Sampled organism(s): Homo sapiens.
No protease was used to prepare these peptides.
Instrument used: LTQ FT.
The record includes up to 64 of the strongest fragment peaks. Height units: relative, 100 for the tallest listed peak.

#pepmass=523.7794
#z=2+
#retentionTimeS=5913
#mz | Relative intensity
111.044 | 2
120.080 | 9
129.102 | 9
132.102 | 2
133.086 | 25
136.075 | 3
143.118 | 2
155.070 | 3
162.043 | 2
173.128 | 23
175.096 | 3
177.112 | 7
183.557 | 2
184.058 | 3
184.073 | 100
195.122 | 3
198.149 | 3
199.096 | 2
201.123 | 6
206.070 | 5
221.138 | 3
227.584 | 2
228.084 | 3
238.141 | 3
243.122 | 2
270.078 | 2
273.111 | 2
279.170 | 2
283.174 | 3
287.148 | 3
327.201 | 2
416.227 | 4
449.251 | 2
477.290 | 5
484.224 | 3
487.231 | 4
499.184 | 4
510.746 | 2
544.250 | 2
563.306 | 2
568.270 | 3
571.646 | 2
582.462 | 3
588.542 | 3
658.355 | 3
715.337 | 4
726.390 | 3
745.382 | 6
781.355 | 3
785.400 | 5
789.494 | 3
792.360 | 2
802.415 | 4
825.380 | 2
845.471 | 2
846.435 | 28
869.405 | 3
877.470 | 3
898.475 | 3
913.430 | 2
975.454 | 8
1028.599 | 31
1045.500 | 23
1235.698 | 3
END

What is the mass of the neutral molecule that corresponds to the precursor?
Neutral mass = 2 × (m/z − 1.00728) = 1045.544 Da.

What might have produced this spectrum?
SLTSEIHFL
P(correct): 99%

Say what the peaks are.
120.080: immonium F, 132.102: y1, 173.128: a2, 201.123: b2, 279.170: y2, 416.227: y3, 658.355: y5, 745.382: y6, 846.435: y7

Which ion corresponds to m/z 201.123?
The peak at m/z 201.123 comes from b2, that is, the first 2 residues (SL), charge 1+.

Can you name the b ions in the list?
b2.

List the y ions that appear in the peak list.
y1, y2, y3, y5, y6 and y7.